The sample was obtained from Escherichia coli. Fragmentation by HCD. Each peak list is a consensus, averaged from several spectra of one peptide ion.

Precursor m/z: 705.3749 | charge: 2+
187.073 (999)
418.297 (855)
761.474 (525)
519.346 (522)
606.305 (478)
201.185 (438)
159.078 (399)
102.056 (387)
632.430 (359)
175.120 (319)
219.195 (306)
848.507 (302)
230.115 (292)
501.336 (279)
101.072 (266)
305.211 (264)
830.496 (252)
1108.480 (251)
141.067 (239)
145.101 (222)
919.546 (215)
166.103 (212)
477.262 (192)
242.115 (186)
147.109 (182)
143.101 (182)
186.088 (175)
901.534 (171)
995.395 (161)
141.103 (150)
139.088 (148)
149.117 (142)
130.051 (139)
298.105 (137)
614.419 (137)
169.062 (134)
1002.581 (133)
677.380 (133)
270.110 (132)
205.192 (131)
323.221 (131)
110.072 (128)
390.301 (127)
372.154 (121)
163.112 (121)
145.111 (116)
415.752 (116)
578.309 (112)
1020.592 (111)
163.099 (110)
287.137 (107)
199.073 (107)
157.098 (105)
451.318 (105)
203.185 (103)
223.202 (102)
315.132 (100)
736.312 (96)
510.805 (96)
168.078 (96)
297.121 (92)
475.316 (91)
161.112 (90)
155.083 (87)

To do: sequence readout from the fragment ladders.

Precursor m/z 705.3749 at 2+ works out to 1408.735 Da neutral mass.

b ladder as read from the N-terminus, with a proton (1.007) as the base:
b1 418.297: +417.290 = L/I with the terminal +304.21
b2 519.346: +101.049 = T
b3 632.430: +113.084 = L/I
b4 761.474: +129.044 = E
b5 848.507: +87.033 = S
b6 919.546: +71.039 = A
b7 1020.592: +101.046 = T
Whole peptide (MH+, less water) minus the last b ion: 371.14 = a gap of unknown composition

Putting the steps together: (+304.21)-LTLESAT{371.14}. This is not a full sequence. I and L are not distinguished.

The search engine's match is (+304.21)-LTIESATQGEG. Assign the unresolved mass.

371.14: QGEG, 371.144 by calculation
Its calculated mass is 1408.735 Da, and the precursor gives 1408.735.

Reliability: almost certain
Matched peaks: 187.073: y2-H2O, 418.297: b1, 761.474: b4, 519.346: b2, 102.056: E immonium, 632.430: b3, 848.507: b5, 501.336: b2-H2O, 101.072: Q immonium, 305.211: whole tag, 830.496: b5-H2O, 919.546: b6, 901.534: b6-H2O, 614.419: b3-H2O, 1002.581: b7-H2O, 390.301: a1, 372.154: y4-H2O, 1020.592: b7, 287.137: internal-TQG, 315.132: internal-QGE, 297.121: internal-QGE-H2O